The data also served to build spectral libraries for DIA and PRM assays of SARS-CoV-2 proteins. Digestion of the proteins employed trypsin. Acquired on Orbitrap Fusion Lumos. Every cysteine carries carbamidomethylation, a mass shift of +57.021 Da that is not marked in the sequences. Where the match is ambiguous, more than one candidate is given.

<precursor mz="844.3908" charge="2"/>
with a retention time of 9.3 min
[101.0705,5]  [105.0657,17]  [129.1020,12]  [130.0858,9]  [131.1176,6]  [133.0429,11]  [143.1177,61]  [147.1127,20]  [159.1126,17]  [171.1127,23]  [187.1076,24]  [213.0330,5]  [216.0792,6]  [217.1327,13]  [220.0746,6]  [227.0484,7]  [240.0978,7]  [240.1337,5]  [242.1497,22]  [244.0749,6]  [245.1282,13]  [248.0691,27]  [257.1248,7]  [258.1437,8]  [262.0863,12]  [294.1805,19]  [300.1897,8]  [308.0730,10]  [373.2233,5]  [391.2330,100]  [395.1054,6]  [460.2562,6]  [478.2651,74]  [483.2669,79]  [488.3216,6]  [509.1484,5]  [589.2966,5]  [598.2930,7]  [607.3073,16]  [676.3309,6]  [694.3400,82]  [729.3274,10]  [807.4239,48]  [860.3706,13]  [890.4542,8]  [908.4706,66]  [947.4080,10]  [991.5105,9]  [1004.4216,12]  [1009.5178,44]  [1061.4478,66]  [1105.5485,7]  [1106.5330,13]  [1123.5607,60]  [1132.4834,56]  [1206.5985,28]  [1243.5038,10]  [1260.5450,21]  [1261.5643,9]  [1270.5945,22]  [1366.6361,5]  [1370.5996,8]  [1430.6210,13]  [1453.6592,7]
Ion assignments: 147.11 y1 +K, 294.18 y2 +F, 391.23 y3 +P, 478.27 y4 +S, 607.31 y5 +E, 694.34 y6 +S, 807.42 y7 +L, 908.47 y8 +T, 1009.52 y9 +T, 1123.56 y10 +N, 1270.59 y11 +M(+15.99), 1430.62 y12 +C, 171.11 b2 +GI, 258.14 b3 +S, 129.10 y1-H2O, 130.09 y1-NH3, 373.22 y3-H2O, 460.26 y4-H2O, 589.30 y5-H2O, 676.33 y6-H2O, 890.45 y8-H2O, 991.51 y9-H2O, 1105.55 y10-H2O, 1106.53 y10-NH3, 1206.60 y11-CH4SO, 1366.64 y12-CH4SO, 1453.66 y13-CH4SO, 240.13 b3-H2O, 143.12 a2, 217.13 PF-CO internal, 220.07 SC-CO internal, 245.13 PF internal, 248.07 SC internal, 262.09 M(+15.99)N internal, 308.07 CM(+15.99) internal, 395.11 SCM(+15.99) internal, 509.15 SCM(+15.99)N internal, 133.04 imm. C(cam)
Proposed peptides:
* GISCM(+15.99)NTTLSESPFK [confident, 99%]
Mods: oxidation on M5
Chemical formula: C70H114N18O26S2
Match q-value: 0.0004
Precursor neutral mass: 1686.767 Da
Residues whose order the peaks leave open: G1-I2